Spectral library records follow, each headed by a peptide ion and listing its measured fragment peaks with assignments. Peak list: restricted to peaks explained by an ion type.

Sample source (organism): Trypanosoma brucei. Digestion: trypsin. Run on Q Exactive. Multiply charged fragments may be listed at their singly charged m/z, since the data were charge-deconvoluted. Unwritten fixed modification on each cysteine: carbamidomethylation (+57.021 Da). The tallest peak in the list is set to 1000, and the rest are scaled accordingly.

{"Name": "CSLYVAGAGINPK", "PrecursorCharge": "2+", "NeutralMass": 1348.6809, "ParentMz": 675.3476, "mz": [727.413, 361.154, 343.144, 136.076, 826.483, 989.543, 656.374, 129.103, 248.071, 244.166, 147.113, 358.210, 220.076, 133.044, 230.059, 130.087, 201.124, 341.183], "intensity": [1000, 820, 818, 765, 714, 560, 529, 526, 410, 354, 319, 307, 230, 227, 206, 181, 180, 164], "label": ["y8", "b3", "b3-18", "Y immonium", "y9", "y10", "y7", "y1-18", "b2", "y2", "y1", "y3", "a2", "a1", "b2-18", "y1-17", "SL internal", "y3-17"]}
Confidence: 99%

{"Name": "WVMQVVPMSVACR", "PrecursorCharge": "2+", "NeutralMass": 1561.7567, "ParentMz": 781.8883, "mz": [820.382, 919.450, 1228.619, 258.161, 286.156, 1018.519, 1000.507, 1277.623, 359.175, 175.120, 1146.578, 260.107, 773.378, 159.092, 644.329, 545.258, 104.053], "intensity": [1000, 446, 352, 333, 281, 265, 265, 234, 215, 183, 162, 158, 137, 97, 71, 69, 68], "label": ["y7", "y8", "b11", "a2", "b2", "y9", "y9-18", "y11", "VMQ internal", "y1", "y10", "MQ internal", "precursor-17(2+)", "W immonium", "b5", "b4", "M immonium"]}
Confidence: 99%

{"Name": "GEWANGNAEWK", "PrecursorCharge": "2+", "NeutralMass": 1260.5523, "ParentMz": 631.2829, "mz": [159.092, 889.417, 818.383, 129.103, 147.113, 333.193, 130.087, 159.077, 373.150, 187.072, 102.056, 1075.500], "intensity": [1000, 447, 423, 353, 231, 223, 163, 137, 118, 112, 107, 84], "label": ["W immonium", "y8", "y7", "y1-18", "y1", "y2", "y1-17", "a2", "b3", "b2", "E immonium", "y9"]}
Confidence: 99%

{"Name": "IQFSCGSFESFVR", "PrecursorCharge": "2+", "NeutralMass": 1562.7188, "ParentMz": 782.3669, "mz": [1322.585, 242.150, 1175.516, 1088.484, 928.454, 225.124, 175.119, 120.081, 508.292, 784.400, 871.431, 1432.629, 637.335, 102.056], "intensity": [1000, 968, 544, 319, 284, 257, 186, 181, 164, 141, 136, 130, 90, 89], "label": ["y11", "b2", "y10", "y9", "y8", "b2-17", "y1", "F immonium", "y4", "y6", "y7", "y12-18", "y5", "E immonium"]}
Confidence: 99%

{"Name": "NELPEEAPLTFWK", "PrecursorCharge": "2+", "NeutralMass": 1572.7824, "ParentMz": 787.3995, "mz": [1217.623, 244.093, 357.178, 791.446, 216.098, 862.484, 226.083, 427.183, 991.529, 227.103, 333.193, 581.308, 356.146, 159.092, 1120.571, 340.150, 298.140, 147.113, 199.108, 480.263, 1330.705, 102.056, 120.081, 339.167, 129.103, 183.150, 459.259, 211.144, 227.067, 130.087], "intensity": [1000, 757, 429, 369, 316, 152, 150, 136, 132, 112, 109, 102, 101, 96, 95, 93, 87, 74, 67, 63, 56, 52, 52, 47, 44, 43, 41, 40, 39, 38], "label": ["y10", "b2", "b3", "y6", "a2", "y7", "b2-18", "PEEA internal", "y8", "PE internal", "y2", "y4", "PEE internal", "W immonium", "y9", "b3-17", "EAP internal", "y1", "PE-28 internal", "y3", "y11", "E immonium", "F immonium", "b3-18", "y1-18", "LP-28 internal", "PLTF internal", "LP internal", "b2-17", "y1-17"]}
Confidence: 99%

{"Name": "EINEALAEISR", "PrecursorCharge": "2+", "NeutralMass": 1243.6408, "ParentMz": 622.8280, "mz": [575.315, 1002.523, 688.400, 759.439, 215.139, 244.093, 888.471, 504.280, 315.130, 339.167, 175.120, 468.209, 375.236, 225.124, 243.133, 226.083, 262.152, 539.245, 102.056, 216.098], "intensity": [1000, 977, 867, 807, 772, 371, 287, 268, 265, 244, 219, 216, 196, 150, 134, 126, 118, 108, 105, 87], "label": ["y5", "y9", "y6", "y7", "a2", "NE internal", "y8", "y4", "NEA internal", "b3-18", "y1", "b4-18", "y3", "b2-18", "b2", "NE-18 internal", "y2", "b5-18", "a1", "NE-28 internal"]}
Confidence: 99%